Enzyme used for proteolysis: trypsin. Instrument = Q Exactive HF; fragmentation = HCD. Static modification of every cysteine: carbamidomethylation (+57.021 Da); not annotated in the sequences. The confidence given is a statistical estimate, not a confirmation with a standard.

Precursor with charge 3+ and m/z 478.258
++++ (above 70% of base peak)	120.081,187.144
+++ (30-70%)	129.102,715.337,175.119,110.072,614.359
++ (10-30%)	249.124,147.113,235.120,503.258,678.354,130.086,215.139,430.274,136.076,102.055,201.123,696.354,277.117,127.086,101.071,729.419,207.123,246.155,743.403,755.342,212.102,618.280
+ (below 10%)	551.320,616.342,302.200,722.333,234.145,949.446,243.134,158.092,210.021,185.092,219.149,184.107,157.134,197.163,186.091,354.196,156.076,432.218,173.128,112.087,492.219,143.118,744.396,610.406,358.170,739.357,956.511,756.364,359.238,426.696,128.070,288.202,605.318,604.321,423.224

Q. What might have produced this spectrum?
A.
1) KIELPHPNEEAR, 99%

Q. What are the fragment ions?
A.
Imm-E 102.055
Imm-H 110.072
Imm-R-NH3 112.087
y1-NH3+ 158.092
y1+ 175.119
b4-NH3++ 234.145
y2+ 246.155
b3-NH3+ 354.196
y6++ 358.170
y7++ 426.696
y5+ 618.280
y6+ 715.337
y8+ 949.446

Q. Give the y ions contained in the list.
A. y1, y2, y5, y6, y7 and y8.

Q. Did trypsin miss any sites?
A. 1, namely after K1.

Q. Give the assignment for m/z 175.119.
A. m/z 175.119 is labelled y1+, which refers to the last residue (R), charge 1+.

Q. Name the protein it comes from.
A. AAA+ ATPase domain-containing protein (PHATRDRAFT_9090, B7FRC7), residues 343 to 354.